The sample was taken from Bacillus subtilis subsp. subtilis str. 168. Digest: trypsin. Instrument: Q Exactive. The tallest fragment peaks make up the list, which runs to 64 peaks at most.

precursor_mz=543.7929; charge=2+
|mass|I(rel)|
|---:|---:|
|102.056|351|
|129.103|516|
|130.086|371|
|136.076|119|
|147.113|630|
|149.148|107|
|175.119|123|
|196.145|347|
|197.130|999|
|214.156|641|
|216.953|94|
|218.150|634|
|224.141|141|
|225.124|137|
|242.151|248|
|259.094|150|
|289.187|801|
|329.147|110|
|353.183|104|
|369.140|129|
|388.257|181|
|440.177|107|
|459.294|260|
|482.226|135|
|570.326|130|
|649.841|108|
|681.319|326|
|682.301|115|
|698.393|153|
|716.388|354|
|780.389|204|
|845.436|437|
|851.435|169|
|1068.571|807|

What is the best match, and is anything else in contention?
QLEEQAVAAK, probability 99%

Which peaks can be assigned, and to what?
{"102.056": "imm(E)", "129.103": "y1-18", "130.086": "y1-17", "147.113": "y1", "214.156": "a2", "218.150": "y2", "224.141": "b2-18", "225.124": "b2-17", "242.151": "b2", "259.094": "EE internal", "289.187": "y3", "329.147": "EQA internal", "353.183": "b3-18", "388.257": "y4", "459.294": "y5", "482.226": "b4-18", "570.326": "y6-17", "681.319": "b6-18", "682.301": "b6-17", "698.393": "y7-18", "716.388": "y7", "780.389": "b7-18", "845.436": "y8", "851.435": "b8-18"}

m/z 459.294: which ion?
The m/z 459.294 peak is y5, meaning the last 5 residues (AVAAK), charge 1+.

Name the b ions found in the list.
b2.

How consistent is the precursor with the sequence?
The expected m/z is 543.7931, making the error -0.4 ppm.

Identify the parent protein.
Surfactin synthase subunit 1 (srfAA, P27206), residues 3317 to 3326.